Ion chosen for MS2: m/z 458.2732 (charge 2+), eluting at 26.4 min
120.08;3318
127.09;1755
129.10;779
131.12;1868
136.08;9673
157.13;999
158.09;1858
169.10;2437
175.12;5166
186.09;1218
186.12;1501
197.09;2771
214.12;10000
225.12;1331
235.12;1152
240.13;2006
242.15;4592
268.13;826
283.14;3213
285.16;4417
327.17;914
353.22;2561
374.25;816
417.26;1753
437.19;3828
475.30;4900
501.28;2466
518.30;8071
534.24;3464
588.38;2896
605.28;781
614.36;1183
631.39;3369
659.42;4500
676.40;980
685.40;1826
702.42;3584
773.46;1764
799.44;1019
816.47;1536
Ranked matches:
1. VNALTAK[+43.0058]R [very likely]
Cleavages seen: 6 of 7; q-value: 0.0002; Precursor neutral mass: 914.532 Da
Matched peaks: y1 at 175.12 | y3 at 417.26 | y4 at 518.30 | y5 at 631.39 | y6 at 702.42 | y7 at 816.47 | b2 at 214.12 | b3 at 285.16 | y1-NH3 at 158.09 | y4-NH3 at 501.28 | y5-NH3 at 614.36 | y6-NH3 at 685.40 | y7-NH3 at 799.44 | b2-NH3 at 197.09 | b3-NH3 at 268.13 | a2 at 186.12 | NA internal at 186.09

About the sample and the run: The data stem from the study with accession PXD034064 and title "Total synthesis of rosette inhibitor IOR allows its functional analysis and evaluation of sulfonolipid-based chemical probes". The protein sample was treated with trypsin for digestion.